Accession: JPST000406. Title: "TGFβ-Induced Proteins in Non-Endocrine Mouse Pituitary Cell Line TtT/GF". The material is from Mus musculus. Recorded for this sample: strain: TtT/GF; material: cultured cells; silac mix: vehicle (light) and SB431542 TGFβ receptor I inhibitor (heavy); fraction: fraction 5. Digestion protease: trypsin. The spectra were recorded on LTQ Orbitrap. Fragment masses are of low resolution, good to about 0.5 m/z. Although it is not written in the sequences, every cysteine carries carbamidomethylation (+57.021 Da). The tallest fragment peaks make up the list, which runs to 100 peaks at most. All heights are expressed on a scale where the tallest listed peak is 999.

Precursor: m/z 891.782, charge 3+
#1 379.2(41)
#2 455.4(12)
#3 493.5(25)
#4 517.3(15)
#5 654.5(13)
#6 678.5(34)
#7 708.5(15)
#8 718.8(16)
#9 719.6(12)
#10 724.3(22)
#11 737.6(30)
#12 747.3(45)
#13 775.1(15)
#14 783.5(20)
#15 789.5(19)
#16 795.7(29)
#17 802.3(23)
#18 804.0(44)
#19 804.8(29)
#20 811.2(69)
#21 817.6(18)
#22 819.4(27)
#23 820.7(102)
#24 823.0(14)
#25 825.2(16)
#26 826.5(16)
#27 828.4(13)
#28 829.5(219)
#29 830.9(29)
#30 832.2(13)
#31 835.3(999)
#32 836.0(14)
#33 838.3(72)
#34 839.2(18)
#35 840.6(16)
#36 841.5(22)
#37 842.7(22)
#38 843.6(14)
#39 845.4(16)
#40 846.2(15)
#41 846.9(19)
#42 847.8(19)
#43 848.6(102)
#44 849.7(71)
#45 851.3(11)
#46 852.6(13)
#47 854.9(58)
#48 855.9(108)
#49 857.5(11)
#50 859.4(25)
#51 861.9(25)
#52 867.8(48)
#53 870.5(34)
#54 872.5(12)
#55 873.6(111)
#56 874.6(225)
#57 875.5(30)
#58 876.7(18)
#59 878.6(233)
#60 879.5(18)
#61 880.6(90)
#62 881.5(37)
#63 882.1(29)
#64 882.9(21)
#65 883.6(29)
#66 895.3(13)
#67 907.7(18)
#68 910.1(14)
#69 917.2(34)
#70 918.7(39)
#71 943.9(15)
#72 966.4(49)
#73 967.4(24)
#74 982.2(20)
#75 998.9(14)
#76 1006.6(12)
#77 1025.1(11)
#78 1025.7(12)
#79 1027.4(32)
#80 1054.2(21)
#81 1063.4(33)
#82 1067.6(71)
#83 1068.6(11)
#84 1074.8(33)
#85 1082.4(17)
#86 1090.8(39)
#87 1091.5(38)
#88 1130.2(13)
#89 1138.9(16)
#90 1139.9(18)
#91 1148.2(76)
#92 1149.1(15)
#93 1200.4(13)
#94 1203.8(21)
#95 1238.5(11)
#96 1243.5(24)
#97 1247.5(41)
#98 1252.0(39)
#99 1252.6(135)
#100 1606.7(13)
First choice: VAPEEVSEVIFGHVLTAGCGQNPTR[Label:13C(6)] (99%)
PTMs: a heavy SILAC label on R25; Intensity explained: 44%; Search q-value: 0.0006; Measured neutral mass: 2672.324 Da
Peak annotations: 838.3 y7, 966.4 y9, 1067.6 y10, 737.6 y14^2, 811.2 y15^2, 917.2 y17^2, 1074.8 y20^2, 1203.8 y22^2, 1252.6 y23^2, 835.3 y23^3, 841.5 b8, 747.3 b14^2, 804.0 b15^2, 918.7 b18^2, 1148.2 b22^2, 829.5 y23-NH3^3 or y23-H2O^3, 839.2 y7+i, 967.4 y9+i, 1068.6 y10+i